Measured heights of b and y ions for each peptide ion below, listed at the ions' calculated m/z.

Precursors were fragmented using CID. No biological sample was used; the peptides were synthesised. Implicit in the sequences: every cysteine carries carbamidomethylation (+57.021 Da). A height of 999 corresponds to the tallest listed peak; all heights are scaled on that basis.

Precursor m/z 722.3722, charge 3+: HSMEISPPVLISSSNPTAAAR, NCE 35
[
  246.156 (29) <y(2)+>
  317.193 (58) <y(3)+>
  388.230 (58) <y(4)+>
  481.239 (43) <y(10)++>
  485.181 (14) <b(4)+>
  489.278 (87) <y(5)+>
  537.781 (87) <y(11)++>
  546.281 (463) <b(10)++>
  586.331 (767) <y(6)+>
  594.323 (101) <y(12)++>
  598.265 (116) <b(5)+>
  602.823 (999) <b(11)++>
  646.339 (796) <b(12)++>
  685.297 (203) <b(6)+>
  689.855 (116) <b(13)++>
  692.383 (29) <y(14)++>
  700.374 (376) <y(7)+>
  733.371 (72) <b(14)++>
  740.910 (101) <y(15)++>
  782.350 (87) <b(7)+>
  784.426 (29) <y(16)++>
  787.406 (304) <y(8)+>
  790.393 (391) <b(15)++>
  838.919 (72) <b(16)++>
  874.438 (391) <y(9)+>
  889.443 (58) <b(17)++>
  924.962 (275) <b(18)++>
  960.480 (232) <b(19)++>
  961.470 (463) <y(10)+>
  978.471 (174) <b(9)+>
  995.999 (261) <b(20)++>
  1074.554 (58) <y(11)+>
  1091.555 (188) <b(10)+>
  1204.639 (101) <b(11)+>
]

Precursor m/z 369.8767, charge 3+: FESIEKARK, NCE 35
[
  147.113 (20) <y(1)+>
  251.677 (60) <y(4)++>
  277.118 (200) <b(2)+>
  303.214 (20) <y(2)+>
  316.198 (20) <y(5)++>
  364.150 (440) <b(3)+>
  374.251 (20) <y(3)+>
  403.208 (210) <b(7)++>
  416.256 (999) <y(7)++>
  477.234 (170) <b(4)+>
  481.259 (539) <b(8)++>
  502.346 (60) <y(4)+>
  631.389 (20) <y(5)+>
]

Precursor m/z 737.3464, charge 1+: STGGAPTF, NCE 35
[
  267.134 (50) <y(2)+>
  364.187 (999) <y(3)+>
  374.167 (40) <b(5)+>
  435.224 (40) <y(4)+>
  471.220 (20) <b(6)+>
  492.245 (20) <y(5)+>
  549.267 (80) <y(6)+>
  572.267 (130) <b(7)+>
]

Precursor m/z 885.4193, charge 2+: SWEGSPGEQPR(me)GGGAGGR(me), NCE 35
[
  274.119 (40) <b(2)+>
  303.178 (10) <y(3)+>
  403.161 (10) <b(3)+>
  406.728 (40) <y(9)++>
  431.236 (20) <y(5)+>
  470.757 (310) <y(10)++>
  488.258 (60) <y(6)+>
  535.279 (20) <y(11)++>
  545.279 (280) <y(7)+>
  547.215 (20) <b(5)+>
  563.789 (30) <y(12)++>
  612.316 (200) <y(13)++>
  641.794 (10) <b(12)++>
  644.267 (10) <b(6)+>
  655.832 (60) <y(14)++>
  684.342 (999) <y(15)++>
  698.816 (20) <b(14)++>
  748.864 (100) <y(16)++>
  762.845 (20) <b(16)++>
  812.449 (120) <y(9)+>
  830.332 (60) <b(8)+>
  841.903 (40) <y(17)++>
  940.507 (120) <y(10)+>
  958.390 (20) <b(9)+>
  1223.624 (20) <y(13)+>
  1225.560 (80) <b(11)+>
  1282.581 (20) <b(12)+>
  1339.603 (30) <b(13)+>
  1396.624 (20) <b(14)+>
  1467.661 (20) <b(15)+>
  1524.683 (10) <b(16)+>
  1581.704 (80) <b(17)+>
]

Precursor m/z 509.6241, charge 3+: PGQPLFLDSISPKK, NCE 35
[
  147.113 (30) <y(1)+>
  155.081 (40) <b(2)+>
  186.634 (30) <y(3)++>
  230.150 (40) <y(4)++>
  275.208 (40) <y(2)+>
  283.140 (260) <b(3)+>
  286.692 (20) <y(5)++>
  330.208 (110) <y(6)++>
  372.261 (150) <y(3)+>
  380.193 (140) <b(4)+>
  387.721 (160) <y(7)++>
  444.263 (290) <y(8)++>
  459.293 (410) <y(4)+>
  493.277 (470) <b(5)+>
  517.798 (50) <y(9)++>
  572.377 (190) <y(5)+>
  574.340 (80) <y(10)++>
  622.866 (999) <y(11)++>
  640.345 (599) <b(6)+>
  659.409 (350) <y(6)+>
  686.895 (190) <y(12)++>
  690.880 (50) <b(13)++>
  715.406 (290) <y(13)++>
  753.429 (110) <b(7)+>
  774.436 (360) <y(7)+>
  868.456 (80) <b(8)+>
  887.520 (80) <y(8)+>
  955.488 (40) <b(9)+>
  1034.588 (50) <y(9)+>
  1155.604 (20) <b(11)+>
]

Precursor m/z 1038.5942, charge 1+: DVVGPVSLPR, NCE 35
[
  472.288 (20) <y(4)+>
  668.409 (40) <y(6)+>
  725.430 (40) <y(7)+>
  767.430 (30) <b(8)+>
  824.499 (30) <y(8)+>
  923.567 (999) <y(9)+>
]

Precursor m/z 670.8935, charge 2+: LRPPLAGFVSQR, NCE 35
[
  270.192 (180) <b(2)+>
  426.758 (10) <b(8)++>
  487.775 (30) <y(9)++>
  489.278 (10) <y(4)+>
  536.301 (400) <y(10)++>
  577.382 (40) <b(5)+>
  583.838 (10) <b(11)++>
  614.352 (60) <y(11)++>
  636.346 (20) <y(5)+>
  648.419 (50) <b(6)+>
  693.368 (40) <y(6)+>
  705.441 (20) <b(7)+>
  764.405 (40) <y(7)+>
  852.509 (40) <b(8)+>
  877.489 (20) <y(8)+>
  951.577 (70) <b(9)+>
  974.542 (40) <y(9)+>
  1038.609 (30) <b(10)+>
  1071.595 (999) <y(10)+>
  1166.668 (70) <b(11)+>
]

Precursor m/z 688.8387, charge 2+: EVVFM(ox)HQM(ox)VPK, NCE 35
[
  229.118 (95) <b(2)+>
  244.166 (500) <y(2)+>
  328.187 (95) <b(3)+>
  343.234 (95) <y(3)+>
  378.197 (48) <y(6)++>
  444.208 (48) <b(7)++>
  451.715 (95) <y(7)++>
  475.255 (48) <b(4)+>
  490.269 (143) <y(4)+>
  517.725 (48) <b(8)++>
  525.249 (642) <y(8)++>
  567.260 (48) <b(9)++>
  574.783 (999) <y(9)++>
  615.786 (119) <b(10)++>
  618.328 (285) <y(5)+>
  622.291 (48) <b(5)+>
  624.317 (476) <y(10)++>
  755.387 (476) <y(6)+>
  759.349 (143) <b(6)+>
  887.408 (95) <b(7)+>
  902.422 (262) <y(7)+>
  1034.443 (119) <b(8)+>
  1049.491 (285) <y(8)+>
  1133.512 (690) <b(9)+>
  1148.559 (48) <y(9)+>
]

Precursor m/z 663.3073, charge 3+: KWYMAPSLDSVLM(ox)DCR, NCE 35
[
  299.110 (20) <y(4)++>
  335.150 (120) <y(2)+>
  355.652 (180) <y(5)++>
  389.191 (10) <b(6)++>
  405.186 (50) <y(6)++>
  432.707 (10) <b(7)++>
  448.702 (70) <y(7)++>
  450.177 (220) <y(3)+>
  478.245 (30) <b(3)+>
  489.249 (30) <b(8)++>
  506.215 (60) <y(8)++>
  546.763 (70) <b(9)++>
  562.757 (80) <y(9)++>
  590.279 (190) <b(10)++>
  597.212 (490) <y(4)+>
  606.273 (60) <y(10)++>
  609.285 (160) <b(4)+>
  639.813 (360) <b(11)++>
  654.800 (490) <y(11)++>
  680.323 (440) <b(5)+>
  690.318 (80) <y(12)++>
  696.355 (220) <b(12)++>
  710.296 (999) <y(5)+>
  755.839 (50) <y(13)++>
  769.873 (110) <b(13)++>
  777.375 (30) <b(6)+>
  809.364 (100) <y(6)+>
  827.386 (140) <b(14)++>
  837.370 (20) <y(14)++>
  864.407 (60) <b(7)+>
  896.396 (80) <y(7)+>
  907.402 (100) <b(15)++>
  930.410 (80) <y(15)++>
  977.491 (50) <b(8)+>
  1011.423 (110) <y(8)+>
  1092.518 (60) <b(9)+>
  1179.550 (50) <b(10)+>
  1278.619 (70) <b(11)+>
]

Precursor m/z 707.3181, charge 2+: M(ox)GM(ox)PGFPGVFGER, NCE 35
[
  205.064 (20) <b(2)+>
  352.100 (310) <b(3)+>
  361.183 (50) <y(3)+>
  449.152 (20) <b(4)+>
  454.735 (10) <y(8)++>
  506.174 (30) <b(5)+>
  508.251 (140) <y(4)+>
  531.772 (40) <y(10)++>
  605.290 (150) <y(11)++>
  607.320 (20) <y(5)+>
  633.800 (20) <y(12)++>
  653.242 (500) <b(6)+>
  664.341 (30) <y(6)+>
  750.295 (20) <b(7)+>
  761.394 (839) <y(7)+>
  906.385 (90) <b(9)+>
  908.462 (60) <y(8)+>
  965.484 (30) <y(9)+>
  1053.453 (60) <b(10)+>
  1062.537 (999) <y(10)+>
  1239.517 (30) <b(12)+>
  1266.594 (20) <y(12)+>
]